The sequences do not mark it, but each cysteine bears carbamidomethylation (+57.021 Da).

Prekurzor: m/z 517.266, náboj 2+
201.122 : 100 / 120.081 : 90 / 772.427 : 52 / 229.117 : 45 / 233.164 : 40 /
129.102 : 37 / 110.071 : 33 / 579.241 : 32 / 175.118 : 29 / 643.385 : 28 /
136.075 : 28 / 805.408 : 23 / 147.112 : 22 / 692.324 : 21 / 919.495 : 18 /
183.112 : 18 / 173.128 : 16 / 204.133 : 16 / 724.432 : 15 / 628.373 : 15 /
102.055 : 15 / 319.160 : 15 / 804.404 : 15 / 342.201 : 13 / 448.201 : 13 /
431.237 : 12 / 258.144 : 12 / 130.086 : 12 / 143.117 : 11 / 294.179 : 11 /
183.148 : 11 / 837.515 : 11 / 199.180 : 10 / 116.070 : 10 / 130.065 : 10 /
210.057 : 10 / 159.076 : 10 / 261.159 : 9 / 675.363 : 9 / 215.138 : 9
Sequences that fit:
- LDLLMEDGK (99%)
PTMs: none
Molecular formula: C44H76N10O16S
Calculated mass: 1032.5161 Da
Matched intensity: 40%
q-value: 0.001
Termini: one end was not made by the enzyme
Residues the ladder does not order: L1-D2
Interpreted peaks:
Imm-E: 102.055
y1-H2O: 129.102
y1-NH3: 130.086
y1: 147.112
a2: 201.122
y2: 204.133
b2: 229.117
y3: 319.160
b3: 342.201
y4: 448.201
y5: 579.241
y6: 692.324
y7: 805.408

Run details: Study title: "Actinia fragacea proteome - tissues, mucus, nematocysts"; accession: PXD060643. This sample is of Actinia fragacea origin. Proteins were proteolysed with trypsin. Measurements were performed with Q Exactive HF as the instrument.